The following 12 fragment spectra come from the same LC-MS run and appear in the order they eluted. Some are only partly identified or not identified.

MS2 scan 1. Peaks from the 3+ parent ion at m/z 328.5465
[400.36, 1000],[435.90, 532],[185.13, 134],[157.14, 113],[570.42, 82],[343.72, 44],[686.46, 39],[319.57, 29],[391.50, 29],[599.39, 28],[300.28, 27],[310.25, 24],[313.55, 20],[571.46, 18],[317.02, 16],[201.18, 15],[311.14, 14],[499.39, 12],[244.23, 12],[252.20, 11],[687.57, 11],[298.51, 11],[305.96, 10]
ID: LAISGK[+57.0215]LPK - 0.55
Precursor neutral mass: 982.618 Da
Assigned peaks: y2 +PK at 244.23, y5 +GK[+57.0215]L at 599.39, y5++ at 300.28, y6 +S at 686.46, y6++ at 343.72, y7++ +I at 400.36, y8++ +A at 435.90, b2 +LA at 185.13, y7-H2O++ at 391.50, a2 at 157.14, y6 isotope at 687.57

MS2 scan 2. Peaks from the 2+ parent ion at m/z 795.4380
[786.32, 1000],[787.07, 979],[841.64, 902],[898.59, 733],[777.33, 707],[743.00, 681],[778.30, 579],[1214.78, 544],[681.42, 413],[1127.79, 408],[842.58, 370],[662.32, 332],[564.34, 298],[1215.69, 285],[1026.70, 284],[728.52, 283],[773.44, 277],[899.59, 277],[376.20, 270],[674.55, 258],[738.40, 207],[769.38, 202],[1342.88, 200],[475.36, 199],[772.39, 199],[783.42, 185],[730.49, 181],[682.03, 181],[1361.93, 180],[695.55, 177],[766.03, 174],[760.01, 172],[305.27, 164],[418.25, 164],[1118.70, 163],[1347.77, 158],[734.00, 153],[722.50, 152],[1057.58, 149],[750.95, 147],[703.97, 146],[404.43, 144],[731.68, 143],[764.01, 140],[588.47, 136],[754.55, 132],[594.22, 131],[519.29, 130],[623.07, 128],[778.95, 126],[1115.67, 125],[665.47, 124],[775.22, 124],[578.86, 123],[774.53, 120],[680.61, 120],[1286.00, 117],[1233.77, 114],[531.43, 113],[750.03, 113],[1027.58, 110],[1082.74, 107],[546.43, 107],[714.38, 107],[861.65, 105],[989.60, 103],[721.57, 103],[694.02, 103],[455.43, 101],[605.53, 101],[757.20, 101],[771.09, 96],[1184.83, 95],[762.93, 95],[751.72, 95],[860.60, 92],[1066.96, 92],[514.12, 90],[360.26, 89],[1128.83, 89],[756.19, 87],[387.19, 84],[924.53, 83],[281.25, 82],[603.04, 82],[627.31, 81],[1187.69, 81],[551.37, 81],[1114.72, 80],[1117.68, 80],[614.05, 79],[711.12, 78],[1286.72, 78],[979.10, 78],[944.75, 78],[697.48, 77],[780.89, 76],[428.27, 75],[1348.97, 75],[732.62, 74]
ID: unidentified
Precursor neutral mass: 1588.861 Da

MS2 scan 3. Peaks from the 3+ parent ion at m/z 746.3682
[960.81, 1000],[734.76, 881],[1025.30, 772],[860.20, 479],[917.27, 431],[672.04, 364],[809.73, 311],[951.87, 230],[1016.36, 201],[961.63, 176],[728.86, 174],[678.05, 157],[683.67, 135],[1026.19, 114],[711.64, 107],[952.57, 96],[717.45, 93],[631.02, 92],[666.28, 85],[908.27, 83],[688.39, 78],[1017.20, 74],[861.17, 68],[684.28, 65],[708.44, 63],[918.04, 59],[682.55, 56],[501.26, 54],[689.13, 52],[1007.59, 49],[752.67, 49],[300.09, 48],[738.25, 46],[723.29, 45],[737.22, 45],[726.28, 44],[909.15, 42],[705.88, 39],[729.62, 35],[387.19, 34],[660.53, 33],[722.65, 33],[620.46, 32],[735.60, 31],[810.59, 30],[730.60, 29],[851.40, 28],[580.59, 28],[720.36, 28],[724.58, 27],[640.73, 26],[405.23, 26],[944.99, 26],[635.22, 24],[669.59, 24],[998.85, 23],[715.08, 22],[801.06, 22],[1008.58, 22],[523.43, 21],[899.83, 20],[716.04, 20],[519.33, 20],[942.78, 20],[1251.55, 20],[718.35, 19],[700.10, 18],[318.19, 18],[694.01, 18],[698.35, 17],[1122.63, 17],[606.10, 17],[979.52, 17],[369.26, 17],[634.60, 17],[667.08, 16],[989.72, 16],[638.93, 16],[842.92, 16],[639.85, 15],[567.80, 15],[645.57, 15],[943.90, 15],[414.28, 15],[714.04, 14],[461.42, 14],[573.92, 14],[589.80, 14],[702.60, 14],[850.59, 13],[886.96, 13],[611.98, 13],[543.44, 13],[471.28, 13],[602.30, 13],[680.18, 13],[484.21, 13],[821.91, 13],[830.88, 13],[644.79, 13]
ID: STESNTNQDTNTTKD[+57.0215]VIALK - 0.30; alternatively STESNTNQDTNTTK[+57.0215]DVIALK - 0.30; alternatively STESNTNQDTNTTKDVIALK[+57.0215] - 0.05
The doubt is over which residue is modified.
Precursor neutral mass: 2236.083 Da
Assigned peaks, assuming the first: y9++ at 523.43, y10++ +N at 580.59, y11++ +T at 631.02, y12++ +D at 688.39, y14++ +NQ at 809.73, y15++ +T at 860.20, y16++ +N at 917.27, y17++ +S at 960.81, y18++ +E at 1025.30, y18+++ at 683.67, b4 at 405.23, b3-H2O at 300.09, b5-H2O at 501.26, y18-H2O+++ or y18-NH3+++ at 678.05, y19+++ or b7-NH3 at 717.45, y16-H2O++ or y16-NH3++ at 908.27, y17-H2O++ or y17-NH3++ at 951.87, y18-H2O++ or y18-NH3++ at 1016.36

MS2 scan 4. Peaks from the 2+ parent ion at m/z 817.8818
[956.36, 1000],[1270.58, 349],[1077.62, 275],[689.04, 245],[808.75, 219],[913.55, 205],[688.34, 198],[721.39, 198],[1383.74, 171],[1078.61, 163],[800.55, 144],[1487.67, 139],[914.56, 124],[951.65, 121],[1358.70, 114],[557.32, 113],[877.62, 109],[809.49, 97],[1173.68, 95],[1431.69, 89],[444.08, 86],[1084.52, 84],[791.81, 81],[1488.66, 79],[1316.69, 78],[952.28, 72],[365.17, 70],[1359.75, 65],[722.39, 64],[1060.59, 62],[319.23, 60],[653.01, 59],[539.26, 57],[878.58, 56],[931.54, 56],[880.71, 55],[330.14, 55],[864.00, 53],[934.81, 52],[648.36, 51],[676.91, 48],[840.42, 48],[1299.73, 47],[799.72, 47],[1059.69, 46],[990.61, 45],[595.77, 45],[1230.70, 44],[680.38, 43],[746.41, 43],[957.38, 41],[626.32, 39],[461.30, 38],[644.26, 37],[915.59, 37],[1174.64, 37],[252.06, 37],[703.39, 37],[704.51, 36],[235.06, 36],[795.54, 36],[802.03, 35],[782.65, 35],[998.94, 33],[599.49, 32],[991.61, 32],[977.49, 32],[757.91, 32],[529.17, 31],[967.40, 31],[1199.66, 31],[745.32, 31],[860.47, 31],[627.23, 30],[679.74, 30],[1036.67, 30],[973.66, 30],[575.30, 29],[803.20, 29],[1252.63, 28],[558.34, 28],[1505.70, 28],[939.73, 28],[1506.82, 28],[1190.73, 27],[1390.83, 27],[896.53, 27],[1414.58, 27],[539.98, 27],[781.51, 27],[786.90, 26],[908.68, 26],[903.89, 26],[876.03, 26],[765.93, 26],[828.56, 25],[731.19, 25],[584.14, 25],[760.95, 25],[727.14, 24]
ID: NHIWEDATSYVN[+0.9840]GK - 0.90
Precursor error: +7.2 ppm
Bonds covered: 9 of 13
Species: Staphylococcus aureus
Precursor neutral mass: 1633.749 Da
Residues whose order the peaks leave open: A7-T8, S9-V11, G13-K14
Assigned peaks: y3 +N[+0.9840]GK at 319.23, y8 at 840.42, y10 +ED at 1084.52, y11 +W at 1270.58, y12 +I at 1383.74, y13++ +H at 760.95, b3 +NHI at 365.17, b5 +WE at 680.38, b6 +D at 795.54, b8 +AT at 967.40, b11 +SYV at 1316.69, b12 +N[+0.9840] at 1431.69, y11-H2O at 1252.63, b2-NH3 at 235.06, b10-H2O at 1199.66, b12-NH3 at 1414.58, prec-H2O++ at 808.75

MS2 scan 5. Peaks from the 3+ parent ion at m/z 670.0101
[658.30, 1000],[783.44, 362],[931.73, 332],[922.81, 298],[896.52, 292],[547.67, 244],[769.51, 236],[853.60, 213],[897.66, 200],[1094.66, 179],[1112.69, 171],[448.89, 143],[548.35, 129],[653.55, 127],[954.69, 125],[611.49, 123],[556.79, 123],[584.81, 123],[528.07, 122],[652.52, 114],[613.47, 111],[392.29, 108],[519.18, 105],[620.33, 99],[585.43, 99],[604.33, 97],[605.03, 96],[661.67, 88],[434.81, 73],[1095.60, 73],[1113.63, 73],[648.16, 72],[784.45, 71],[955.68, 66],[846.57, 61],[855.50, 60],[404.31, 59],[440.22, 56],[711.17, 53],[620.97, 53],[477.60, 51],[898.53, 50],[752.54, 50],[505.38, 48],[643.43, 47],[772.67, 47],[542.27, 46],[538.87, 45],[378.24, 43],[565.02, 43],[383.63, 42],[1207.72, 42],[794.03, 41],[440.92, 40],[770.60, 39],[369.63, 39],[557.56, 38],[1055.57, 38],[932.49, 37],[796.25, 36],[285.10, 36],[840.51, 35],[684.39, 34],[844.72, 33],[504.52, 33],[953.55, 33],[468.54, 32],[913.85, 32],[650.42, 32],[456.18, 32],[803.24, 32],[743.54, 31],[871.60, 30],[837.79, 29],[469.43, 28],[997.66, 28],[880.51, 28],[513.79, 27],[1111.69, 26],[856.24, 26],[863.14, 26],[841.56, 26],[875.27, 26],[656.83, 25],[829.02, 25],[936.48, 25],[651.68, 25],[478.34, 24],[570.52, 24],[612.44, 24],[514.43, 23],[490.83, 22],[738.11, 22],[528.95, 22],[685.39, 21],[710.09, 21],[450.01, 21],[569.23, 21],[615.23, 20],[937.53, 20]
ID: FHN[+0.9840]GINVIGTGQTYTSGIK - 0.50; alternatively FHNGIN[+0.9840]VIGTGQTYTSGIK - 0.45
The doubt is over which residue is modified.
Species: Staphylococcus aureus
Precursor neutral mass: 2007.008 Da
Assigned peaks, assuming the first: y4 at 404.31, y5 +T at 505.38, y7 +TY at 769.51, y9 +GQ at 954.69, y10 +T at 1055.57, y11 +G at 1112.69, y12++ +I at 613.47, b6 at 684.39, b7 +V at 783.44, b7++ at 392.29, b8 +I at 896.52, b8++ at 448.89, b9 +G at 953.55, b10++ +T at 528.07, b11 +G at 1111.69, b12++ +Q at 620.33, b18++ at 931.73, y6-H2O at 650.42, y8-NH3 at 880.51, y17-H2O++ at 853.60, b12-H2O++ at 611.49, y11-H2O or b11-NH3 at 1094.66, y7 isotope at 770.60, b7 isotope at 784.45, y9 isotope at 955.68, y11 isotope at 1113.63

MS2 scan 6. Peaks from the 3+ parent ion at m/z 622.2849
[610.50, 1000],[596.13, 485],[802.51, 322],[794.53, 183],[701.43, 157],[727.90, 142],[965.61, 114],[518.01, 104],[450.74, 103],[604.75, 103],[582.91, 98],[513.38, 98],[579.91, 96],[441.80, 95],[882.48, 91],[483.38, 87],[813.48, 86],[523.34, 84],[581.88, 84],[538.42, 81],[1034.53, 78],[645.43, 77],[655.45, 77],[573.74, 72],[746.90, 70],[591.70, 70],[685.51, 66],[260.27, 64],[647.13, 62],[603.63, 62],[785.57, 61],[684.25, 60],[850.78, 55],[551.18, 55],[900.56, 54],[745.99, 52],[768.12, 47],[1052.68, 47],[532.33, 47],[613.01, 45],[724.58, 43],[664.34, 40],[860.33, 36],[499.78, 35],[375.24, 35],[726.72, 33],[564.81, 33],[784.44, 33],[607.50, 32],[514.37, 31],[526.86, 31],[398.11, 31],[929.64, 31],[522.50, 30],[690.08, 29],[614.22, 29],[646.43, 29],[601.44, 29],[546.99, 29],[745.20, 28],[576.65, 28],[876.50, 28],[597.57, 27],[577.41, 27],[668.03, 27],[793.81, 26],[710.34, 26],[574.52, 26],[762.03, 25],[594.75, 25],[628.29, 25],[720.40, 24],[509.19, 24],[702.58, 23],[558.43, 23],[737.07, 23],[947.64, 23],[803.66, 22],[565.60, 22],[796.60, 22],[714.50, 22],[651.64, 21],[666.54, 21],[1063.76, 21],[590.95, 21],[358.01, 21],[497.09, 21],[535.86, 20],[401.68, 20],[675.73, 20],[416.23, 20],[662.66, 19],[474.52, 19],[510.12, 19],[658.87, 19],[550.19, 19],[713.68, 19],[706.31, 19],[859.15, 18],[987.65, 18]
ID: HFDLN[+0.9840]GQSYTYYDLK - 0.95
Precursor error: +0.7 ppm
Bonds covered: 9 of 14
Species: Staphylococcus aureus
Precursor neutral mass: 1863.833 Da
Residues whose order the peaks leave open: H1-L4, G6-Q7, L14-K15
Assigned peaks: y2 +LK at 260.27, y3 +D at 375.24, y4 +Y at 538.42, y5 +Y at 701.43, y6 +T at 802.51, y7 +Y at 965.61, y7++ at 483.38, y8 +S at 1052.68, y8++ at 526.86, b4 at 513.38, b5 +N[+0.9840] at 628.29, b7 +GQ at 813.48, b8 +S at 900.56, b8++ at 450.74, b10++ +YT at 582.91, y8-H2O++ at 518.01, y9-H2O++ at 581.88, b8-H2O at 882.48, b8-H2O++ at 441.80, b9-H2O++ at 523.34, b13-H2O++ at 794.53, y10-H2O++ or b5-H2O at 610.50, b4 isotope at 514.37, y5 isotope at 702.58

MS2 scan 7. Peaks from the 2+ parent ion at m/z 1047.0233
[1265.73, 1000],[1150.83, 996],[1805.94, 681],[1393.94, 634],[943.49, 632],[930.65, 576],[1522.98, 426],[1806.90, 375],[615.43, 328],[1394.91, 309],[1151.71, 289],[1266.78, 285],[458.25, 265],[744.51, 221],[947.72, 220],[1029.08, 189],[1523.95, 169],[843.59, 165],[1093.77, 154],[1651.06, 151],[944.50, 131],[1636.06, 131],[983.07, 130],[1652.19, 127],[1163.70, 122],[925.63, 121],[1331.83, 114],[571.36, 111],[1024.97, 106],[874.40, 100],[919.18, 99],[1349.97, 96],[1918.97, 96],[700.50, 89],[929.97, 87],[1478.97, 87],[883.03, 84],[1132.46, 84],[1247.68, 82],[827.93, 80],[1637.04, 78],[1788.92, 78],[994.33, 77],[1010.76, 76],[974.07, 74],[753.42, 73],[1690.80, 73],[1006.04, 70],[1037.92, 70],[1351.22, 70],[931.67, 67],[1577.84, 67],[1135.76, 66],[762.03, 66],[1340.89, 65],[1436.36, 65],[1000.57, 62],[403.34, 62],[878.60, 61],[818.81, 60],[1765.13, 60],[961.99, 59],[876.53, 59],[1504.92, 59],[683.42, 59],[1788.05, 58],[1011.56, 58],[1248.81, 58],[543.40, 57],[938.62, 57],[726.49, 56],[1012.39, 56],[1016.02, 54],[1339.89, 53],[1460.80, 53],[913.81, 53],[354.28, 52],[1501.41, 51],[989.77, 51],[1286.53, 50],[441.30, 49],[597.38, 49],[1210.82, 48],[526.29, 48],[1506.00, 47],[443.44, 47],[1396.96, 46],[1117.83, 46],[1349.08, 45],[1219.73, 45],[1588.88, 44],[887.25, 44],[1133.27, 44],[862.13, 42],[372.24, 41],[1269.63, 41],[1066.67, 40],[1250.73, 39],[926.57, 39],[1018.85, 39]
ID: [+57.0215]-AAEELEKDGYSVEVIDLR - 0.60
Precursor neutral mass: 2092.032 Da
Assigned peaks: y3 +DLR at 403.34, y5 +VI at 615.43, y6 +E at 744.51, y7 +V at 843.59, y8 +S at 930.65, y9 +Y at 1093.77, y10 +G at 1150.83, y11 +D at 1265.73, y12 +K at 1393.94, y13 +E at 1522.98, y13++ at 762.03, y14 +L at 1636.06, y15 +E at 1765.13, y15++ at 883.03, y16++ +E at 947.72, y17++ +A at 983.07, b4 at 458.25, b5 +L at 571.36, b6 +E at 700.50, b8 +KD at 943.49, b9 +G at 1000.57, b10 +Y at 1163.70, b11 +S at 1250.73, b14 +VEV at 1577.84, b15 +I at 1690.80, b16 +D at 1805.94, b17 +L at 1918.97, y5-H2O at 597.38, y6-H2O at 726.49, y11-H2O at 1247.68, y13-H2O at 1504.92, b4-NH3 at 441.30, b6-NH3 at 683.42, b8-H2O at 925.63, b12-H2O at 1331.83, b13-H2O at 1460.80, b16-H2O at 1788.05, b16-NH3 at 1788.92, a5 at 543.40, y8 isotope at 931.67, b8 isotope at 944.50, y10 isotope at 1151.71, y11 isotope at 1266.78, y12 isotope at 1394.91, y13-H2O isotope at 1506.00, y13 isotope at 1523.95, y14 isotope at 1637.04, b16 isotope at 1806.90

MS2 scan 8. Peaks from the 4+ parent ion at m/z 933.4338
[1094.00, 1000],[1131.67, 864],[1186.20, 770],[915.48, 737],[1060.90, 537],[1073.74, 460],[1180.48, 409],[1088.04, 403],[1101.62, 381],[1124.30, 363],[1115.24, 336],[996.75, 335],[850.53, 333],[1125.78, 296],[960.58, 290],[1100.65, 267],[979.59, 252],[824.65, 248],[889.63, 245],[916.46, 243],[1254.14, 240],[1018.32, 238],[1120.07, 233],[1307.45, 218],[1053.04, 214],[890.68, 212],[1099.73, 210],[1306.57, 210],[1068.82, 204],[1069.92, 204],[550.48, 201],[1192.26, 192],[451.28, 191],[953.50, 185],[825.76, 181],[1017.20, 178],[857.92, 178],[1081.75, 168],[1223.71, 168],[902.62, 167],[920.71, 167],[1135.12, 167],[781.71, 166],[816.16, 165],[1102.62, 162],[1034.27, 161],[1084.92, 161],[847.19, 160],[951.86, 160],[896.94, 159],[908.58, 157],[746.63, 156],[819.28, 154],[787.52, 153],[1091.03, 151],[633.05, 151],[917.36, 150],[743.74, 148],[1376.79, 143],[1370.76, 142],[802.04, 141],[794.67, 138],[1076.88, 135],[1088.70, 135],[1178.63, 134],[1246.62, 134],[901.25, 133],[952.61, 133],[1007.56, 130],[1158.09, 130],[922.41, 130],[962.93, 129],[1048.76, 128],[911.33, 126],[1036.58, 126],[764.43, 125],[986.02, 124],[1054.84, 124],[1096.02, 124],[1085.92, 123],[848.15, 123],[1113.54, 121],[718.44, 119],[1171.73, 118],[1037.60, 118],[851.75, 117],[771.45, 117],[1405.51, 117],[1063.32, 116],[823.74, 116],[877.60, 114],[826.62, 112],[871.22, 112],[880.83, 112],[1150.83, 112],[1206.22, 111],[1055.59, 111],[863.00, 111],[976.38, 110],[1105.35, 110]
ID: TEHNHDSQLEINNEEELLTLFDEEGNEVLYR at M+1 - 0.75; alternatively TEHN[+0.9840]HDSQLEINNEEELLTLFDEEGNEVLYR - 0.05
Deamidation and a 13C precursor both add about 1 Da.
Precursor neutral mass: 3729.706 Da (M+1 peak)
Assigned peaks, assuming the first: y3 +LYR at 451.28, y4 +V at 550.48, y7 +GNE at 850.53, y8 +E at 979.59, y10 +DE at 1223.71, y11 +F at 1370.76, y18++ at 1099.73, b16++ at 960.58, b17++ +L at 1017.20, b18++ +L at 1073.74, b19++ +T at 1124.30, b20++ +L at 1180.48, b21++ +F at 1254.14, b27+++ at 1060.90, b28+++ +V at 1094.00, b29+++ +L at 1131.67, b30+++ +Y at 1186.20, b19-H2O++ at 1115.24

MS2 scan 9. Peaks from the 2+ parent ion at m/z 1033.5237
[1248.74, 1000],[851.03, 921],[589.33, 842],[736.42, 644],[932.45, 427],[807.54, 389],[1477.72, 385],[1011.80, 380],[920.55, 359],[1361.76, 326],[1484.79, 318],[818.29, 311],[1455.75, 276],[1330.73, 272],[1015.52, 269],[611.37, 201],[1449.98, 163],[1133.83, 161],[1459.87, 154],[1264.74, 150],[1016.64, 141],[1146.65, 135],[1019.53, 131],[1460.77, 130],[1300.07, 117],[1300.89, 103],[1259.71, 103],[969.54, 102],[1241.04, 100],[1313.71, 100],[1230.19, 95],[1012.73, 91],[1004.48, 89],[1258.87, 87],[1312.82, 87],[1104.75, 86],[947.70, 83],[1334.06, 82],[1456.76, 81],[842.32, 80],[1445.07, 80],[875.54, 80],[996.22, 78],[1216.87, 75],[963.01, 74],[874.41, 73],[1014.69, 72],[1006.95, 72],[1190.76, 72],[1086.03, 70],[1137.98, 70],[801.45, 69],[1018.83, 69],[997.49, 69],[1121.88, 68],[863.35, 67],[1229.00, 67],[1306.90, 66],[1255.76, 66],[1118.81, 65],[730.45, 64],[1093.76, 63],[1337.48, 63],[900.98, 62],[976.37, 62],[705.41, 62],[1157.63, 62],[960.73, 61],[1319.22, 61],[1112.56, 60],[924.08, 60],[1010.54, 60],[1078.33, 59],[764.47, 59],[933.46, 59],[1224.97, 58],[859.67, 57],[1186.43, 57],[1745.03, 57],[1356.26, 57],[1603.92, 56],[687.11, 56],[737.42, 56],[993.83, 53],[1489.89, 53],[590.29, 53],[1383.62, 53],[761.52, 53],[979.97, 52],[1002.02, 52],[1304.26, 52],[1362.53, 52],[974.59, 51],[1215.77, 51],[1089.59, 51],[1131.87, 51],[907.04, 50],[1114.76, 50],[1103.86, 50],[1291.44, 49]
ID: SDYPNQIN[+0.9840]NVLAFPGIFR - 0.98
Precursor error: +2.9 ppm
Bonds covered: 13 of 17
Species: Staphylococcus aureus
Precursor neutral mass: 2065.033 Da
Residues whose order the peaks leave open: S1-D2, P14-I16, F17-R18
Assigned peaks: y5 at 589.33, y6 +F at 736.42, y7 +A at 807.54, y8 +L at 920.55, y9 +V at 1019.53, y10 +N at 1133.83, y11 +N[+0.9840] at 1248.74, y12 +I at 1361.76, y13 +Q at 1489.89, y14 +N at 1603.92, y15++ +P at 851.03, y16++ +Y at 932.45, b6 at 705.41, b7 +I at 818.29, b10 +N[+0.9840]NV at 1146.65, b11 +L at 1259.71, b12 +A at 1330.73, b13 +F at 1477.72, b16 +PGI at 1745.03, b7-NH3 at 801.45, b12-H2O at 1312.82, b12-NH3 at 1313.71, b13-H2O at 1459.87, y5 isotope at 590.29, y6 isotope at 737.42

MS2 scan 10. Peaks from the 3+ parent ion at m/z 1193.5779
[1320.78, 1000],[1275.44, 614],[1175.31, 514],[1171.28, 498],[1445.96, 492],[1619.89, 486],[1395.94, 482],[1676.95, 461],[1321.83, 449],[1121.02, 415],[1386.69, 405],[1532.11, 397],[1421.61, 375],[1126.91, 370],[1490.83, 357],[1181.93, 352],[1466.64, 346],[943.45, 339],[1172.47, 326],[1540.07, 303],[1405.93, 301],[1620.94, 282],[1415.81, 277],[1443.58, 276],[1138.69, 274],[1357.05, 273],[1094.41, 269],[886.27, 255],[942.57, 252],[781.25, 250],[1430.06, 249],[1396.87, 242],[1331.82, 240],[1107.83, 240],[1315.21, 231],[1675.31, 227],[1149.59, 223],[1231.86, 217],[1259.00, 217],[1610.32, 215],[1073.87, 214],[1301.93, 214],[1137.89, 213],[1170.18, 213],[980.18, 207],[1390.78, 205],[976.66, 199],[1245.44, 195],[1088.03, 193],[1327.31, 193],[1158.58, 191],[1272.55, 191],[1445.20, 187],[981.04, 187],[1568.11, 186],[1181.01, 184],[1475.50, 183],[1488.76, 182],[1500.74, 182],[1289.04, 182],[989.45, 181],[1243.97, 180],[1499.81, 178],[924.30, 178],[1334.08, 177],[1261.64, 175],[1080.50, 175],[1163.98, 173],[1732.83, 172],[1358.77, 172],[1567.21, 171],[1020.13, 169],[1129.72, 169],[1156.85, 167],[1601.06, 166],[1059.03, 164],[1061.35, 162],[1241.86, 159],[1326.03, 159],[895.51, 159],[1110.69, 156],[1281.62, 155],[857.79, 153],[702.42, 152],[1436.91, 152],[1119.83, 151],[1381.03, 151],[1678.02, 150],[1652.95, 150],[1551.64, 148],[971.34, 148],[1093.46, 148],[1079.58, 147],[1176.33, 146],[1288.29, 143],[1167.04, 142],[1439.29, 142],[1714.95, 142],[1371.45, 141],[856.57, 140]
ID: QTAAQFGDFHVMVNN[+0.9840]AGLGPTTPIDTITEEQFK - 0.30; alternatively QTAAQFGDFHVMVN[+0.9840]NAGLGPTTPIDTITEEQFK - 0.25
The doubt is over which residue is modified.
Precursor neutral mass: 3577.712 Da
Assigned peaks, assuming the first: y6 at 781.25, y9 +DTI at 1110.69, y11 +PI at 1320.78, y12 +T at 1421.61, y14 +PT at 1619.89, y15 +G at 1676.95, y17++ +GL at 924.30, y25++ at 1381.03, y27++ +GD at 1466.64, y28++ +F at 1540.07, y31++ +AAQ at 1675.31, b16 at 1732.83, b21++ at 1079.58, b17++ or y16++ at 895.51, y11 isotope at 1321.83, y14 isotope at 1620.94, y15 isotope at 1678.02

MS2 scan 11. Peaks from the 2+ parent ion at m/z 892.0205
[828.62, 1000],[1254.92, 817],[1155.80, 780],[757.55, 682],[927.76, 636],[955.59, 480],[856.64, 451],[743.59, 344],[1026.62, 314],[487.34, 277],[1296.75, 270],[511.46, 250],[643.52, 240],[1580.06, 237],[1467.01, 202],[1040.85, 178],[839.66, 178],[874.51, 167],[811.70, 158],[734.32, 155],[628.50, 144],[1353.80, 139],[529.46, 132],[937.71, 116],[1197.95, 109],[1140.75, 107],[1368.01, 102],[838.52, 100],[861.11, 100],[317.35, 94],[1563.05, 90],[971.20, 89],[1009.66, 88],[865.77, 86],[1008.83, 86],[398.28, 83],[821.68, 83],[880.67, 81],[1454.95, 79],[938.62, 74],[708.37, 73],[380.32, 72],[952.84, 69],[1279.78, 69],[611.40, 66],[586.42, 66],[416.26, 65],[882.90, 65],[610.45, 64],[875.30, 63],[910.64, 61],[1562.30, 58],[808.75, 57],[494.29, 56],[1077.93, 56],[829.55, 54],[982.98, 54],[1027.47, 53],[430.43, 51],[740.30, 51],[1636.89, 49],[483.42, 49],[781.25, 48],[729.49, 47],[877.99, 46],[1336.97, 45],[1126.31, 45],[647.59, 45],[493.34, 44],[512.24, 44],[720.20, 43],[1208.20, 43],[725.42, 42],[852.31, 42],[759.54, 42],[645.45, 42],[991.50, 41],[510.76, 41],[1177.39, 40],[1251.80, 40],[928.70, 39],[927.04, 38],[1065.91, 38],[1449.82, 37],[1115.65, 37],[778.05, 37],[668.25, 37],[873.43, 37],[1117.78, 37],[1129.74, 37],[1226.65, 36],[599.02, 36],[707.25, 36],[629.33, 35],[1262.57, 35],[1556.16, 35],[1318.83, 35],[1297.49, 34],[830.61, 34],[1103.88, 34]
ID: [+57.0215]-LGTSIVDIVANGVGLLGK - 0.65
Precursor neutral mass: 1782.026 Da
Assigned peaks: y3 +LGK at 317.35, y4 +L at 430.43, y5 +G at 487.34, y6 +V at 586.42, y7 +G at 643.52, y8 +N at 757.55, y9 +A at 828.62, y10 +V at 927.76, y11 +I at 1040.85, y12 +D at 1155.80, y13 +V at 1254.92, y14 +I at 1368.01, y15 +S at 1454.95, y16 +T at 1556.16, b4 at 416.26, b5 +I at 529.46, b6 +V at 628.50, b7 +D at 743.59, b8 +I at 856.64, b9 +V at 955.59, b10 +A at 1026.62, b11 +N at 1140.75, b12 +G at 1197.95, b13 +V at 1296.75, b14 +G at 1353.80, b15 +L at 1467.01, b16 +L at 1580.06, y9-NH3 at 811.70, y10-NH3 at 910.64, b4-H2O at 398.28, b5-H2O at 511.46, b6-H2O at 610.45, b7-H2O at 725.42, b8-H2O at 838.52, b9-H2O at 937.71, b10-H2O at 1008.83, b13-NH3 at 1279.78, b14-NH3 at 1336.97, b16-NH3 at 1563.05, b6 isotope at 629.33, y9 isotope at 829.55, y10 isotope at 928.70, b9-H2O isotope at 938.62, b10 isotope at 1027.47

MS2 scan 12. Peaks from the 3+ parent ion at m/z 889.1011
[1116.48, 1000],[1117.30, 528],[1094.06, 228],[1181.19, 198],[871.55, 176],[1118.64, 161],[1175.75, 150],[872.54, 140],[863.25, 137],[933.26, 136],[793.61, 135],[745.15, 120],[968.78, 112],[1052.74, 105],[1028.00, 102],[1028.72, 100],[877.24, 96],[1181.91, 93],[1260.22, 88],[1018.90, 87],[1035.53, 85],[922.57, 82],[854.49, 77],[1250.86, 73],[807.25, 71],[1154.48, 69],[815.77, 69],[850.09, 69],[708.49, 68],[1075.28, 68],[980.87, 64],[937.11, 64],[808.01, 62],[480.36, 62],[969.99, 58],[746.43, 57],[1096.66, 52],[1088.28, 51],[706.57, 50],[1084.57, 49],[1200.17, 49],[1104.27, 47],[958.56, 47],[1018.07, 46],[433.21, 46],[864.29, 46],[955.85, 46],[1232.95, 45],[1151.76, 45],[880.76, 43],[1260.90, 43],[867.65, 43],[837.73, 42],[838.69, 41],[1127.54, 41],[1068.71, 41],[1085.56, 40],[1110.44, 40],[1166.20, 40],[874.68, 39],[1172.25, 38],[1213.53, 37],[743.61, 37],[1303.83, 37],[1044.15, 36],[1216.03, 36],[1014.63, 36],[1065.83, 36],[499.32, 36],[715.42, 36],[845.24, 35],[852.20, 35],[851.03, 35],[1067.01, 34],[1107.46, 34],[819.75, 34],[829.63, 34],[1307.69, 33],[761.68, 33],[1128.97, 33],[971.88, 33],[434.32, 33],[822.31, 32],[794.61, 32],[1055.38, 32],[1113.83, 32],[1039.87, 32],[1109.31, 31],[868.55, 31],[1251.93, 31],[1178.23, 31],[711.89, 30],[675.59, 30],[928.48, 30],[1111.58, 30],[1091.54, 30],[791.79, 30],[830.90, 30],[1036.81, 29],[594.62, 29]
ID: [+57.0215]-LQISPEETEEMANTLESILDFAK - 0.70
Precursor neutral mass: 2664.281 Da
Assigned peaks: y4 at 480.36, y6 +IL at 706.57, y7 +S at 793.61, y8 +E at 922.57, y11 +NTL at 1250.86, b4 at 499.32, b7 +PEE at 854.49, b10 +TEE at 1213.53, b22++ at 1260.22, b18-H2O++ at 1028.00, y9 or y18++ at 1035.53, y10-H2O or y20-H2O++ at 1118.64, y7 isotope at 794.61, y11 isotope at 1251.93

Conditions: Organism(s): Staphylococcus aureus subsp. aureus str. Newman. Conditions of this sample: strain: Newman; material: cells; medium: chemically defined medium without methionine; treatment: methionine addition after methionine deprivation; dose: 10 mM methionine; time: 240 min after methionine addition; method: Orbitrap Elite, label-free. Cleavage enzyme: trypsin. Frag. method: CID. Fragment tolerance: 0.5 m/z.